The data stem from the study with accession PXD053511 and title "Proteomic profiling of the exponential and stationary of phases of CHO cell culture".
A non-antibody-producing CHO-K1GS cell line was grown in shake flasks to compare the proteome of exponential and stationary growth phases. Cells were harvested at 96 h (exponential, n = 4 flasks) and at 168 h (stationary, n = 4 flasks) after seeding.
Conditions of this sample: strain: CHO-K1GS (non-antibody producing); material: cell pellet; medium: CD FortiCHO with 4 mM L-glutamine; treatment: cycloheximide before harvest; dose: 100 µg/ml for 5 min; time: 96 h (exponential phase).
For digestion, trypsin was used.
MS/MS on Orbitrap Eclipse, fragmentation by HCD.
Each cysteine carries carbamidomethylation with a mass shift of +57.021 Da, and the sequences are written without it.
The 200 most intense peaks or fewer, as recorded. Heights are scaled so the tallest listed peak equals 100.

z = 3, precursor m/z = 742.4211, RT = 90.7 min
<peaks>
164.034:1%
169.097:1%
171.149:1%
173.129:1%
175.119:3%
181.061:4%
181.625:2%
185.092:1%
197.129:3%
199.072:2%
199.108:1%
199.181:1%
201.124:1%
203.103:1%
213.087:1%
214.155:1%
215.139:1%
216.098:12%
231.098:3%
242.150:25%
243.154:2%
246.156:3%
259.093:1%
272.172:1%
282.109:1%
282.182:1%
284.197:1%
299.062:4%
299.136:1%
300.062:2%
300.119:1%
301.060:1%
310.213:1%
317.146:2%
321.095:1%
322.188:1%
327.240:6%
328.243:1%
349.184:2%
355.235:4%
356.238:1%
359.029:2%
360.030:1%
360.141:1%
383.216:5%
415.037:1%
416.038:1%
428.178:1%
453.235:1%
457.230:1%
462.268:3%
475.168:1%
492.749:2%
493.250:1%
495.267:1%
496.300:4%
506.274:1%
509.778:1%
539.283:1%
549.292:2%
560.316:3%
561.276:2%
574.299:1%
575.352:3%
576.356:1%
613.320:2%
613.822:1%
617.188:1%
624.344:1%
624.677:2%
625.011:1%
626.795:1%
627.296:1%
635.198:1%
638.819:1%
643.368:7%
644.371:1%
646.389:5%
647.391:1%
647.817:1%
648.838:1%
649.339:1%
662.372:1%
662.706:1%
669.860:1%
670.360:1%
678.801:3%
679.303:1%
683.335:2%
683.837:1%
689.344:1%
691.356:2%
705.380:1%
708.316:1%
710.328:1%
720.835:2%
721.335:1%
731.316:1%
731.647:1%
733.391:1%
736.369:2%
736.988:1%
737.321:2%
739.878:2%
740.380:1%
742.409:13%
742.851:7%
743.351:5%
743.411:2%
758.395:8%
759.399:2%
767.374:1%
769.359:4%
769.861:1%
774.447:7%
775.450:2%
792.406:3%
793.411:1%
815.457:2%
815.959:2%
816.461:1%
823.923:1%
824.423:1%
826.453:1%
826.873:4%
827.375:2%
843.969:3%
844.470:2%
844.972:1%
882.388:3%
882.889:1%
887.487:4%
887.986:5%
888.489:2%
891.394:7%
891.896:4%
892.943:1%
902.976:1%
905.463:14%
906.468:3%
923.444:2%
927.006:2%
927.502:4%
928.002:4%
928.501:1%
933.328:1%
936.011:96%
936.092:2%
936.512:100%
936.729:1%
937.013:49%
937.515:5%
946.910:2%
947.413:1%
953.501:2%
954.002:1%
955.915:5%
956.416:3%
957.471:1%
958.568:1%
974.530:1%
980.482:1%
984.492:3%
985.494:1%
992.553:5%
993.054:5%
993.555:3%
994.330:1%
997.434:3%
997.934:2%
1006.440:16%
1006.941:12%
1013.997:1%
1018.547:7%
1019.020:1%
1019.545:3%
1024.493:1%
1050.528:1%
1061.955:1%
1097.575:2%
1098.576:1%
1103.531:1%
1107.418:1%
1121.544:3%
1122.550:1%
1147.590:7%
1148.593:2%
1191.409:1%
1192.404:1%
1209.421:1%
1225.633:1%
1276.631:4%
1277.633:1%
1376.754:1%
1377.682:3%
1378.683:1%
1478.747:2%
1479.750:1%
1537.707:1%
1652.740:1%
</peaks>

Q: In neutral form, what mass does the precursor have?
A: By the relation M = (m/z − 1.00728) × 3, M is 2224.241 Da.

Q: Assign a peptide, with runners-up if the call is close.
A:
1) AGLLPSGPRPGYTAIQALLSSR | 99%

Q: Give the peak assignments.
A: {"936.512": "y(18) 2+ isotope", "936.011": "y(18) 2+", "937.013": "y(18) 2+ 2nd isotope", "242.150": "b(3)", "774.447": "y(7)", "327.240": "a(4)", "992.553": "y(19) 2+", "993.054": "y(19) 2+ isotope", "646.389": "y(6)", "887.986": "y(17) 2+ isotope", "937.515": "y(18) 2+ 3rd isotope", "927.502": "y(18)-NH3 2+", "887.487": "y(17) 2+", "928.002": "y(18)-NH3 2+ isotope", "355.235": "b(4)", "993.555": "y(19) 2+ 2nd isotope", "175.119": "y(1)", "843.969": "y(16) 2+", "575.352": "y(5)", "462.268": "y(4)", "844.470": "y(16) 2+ isotope", "927.006": "y(18)-H2O 2+", "243.154": "b(3) isotope", "775.450": "y(7) isotope", "349.184": "y(3)", "815.457": "y(15) 2+", "815.959": "y(15) 2+ isotope", "888.489": "y(17) 2+ 2nd isotope", "201.124": "int(LS)", "647.391": "y(6) isotope", "928.501": "y(18)-NH3 2+ 2nd isotope", "328.243": "a(4) isotope", "173.129": "int(LS-CO)", "214.155": "a(3)", "670.360": "b(14) 2+ isotope", "958.568": "y(9)", "185.092": "int(PS)", "495.267": "int(PSGPR)", "1376.754": "y(13)", "576.356": "y(5) isotope", "669.860": "b(14) 2+", "284.197": "int(GLL)", "356.238": "b(4) isotope", "844.972": "y(16) 2+ 2nd isotope", "816.461": "y(15) 2+ 2nd isotope"}
Likely also present: APGSSYPPHMQVLLPALSPTMTMGTVQR (4+), giving b(2) 169.097, y(5) 560.316, y(6) 691.356, y(7) 792.406, y(8) 923.444, y(9) 1024.493, y(10) 1121.544, b(14) 1478.747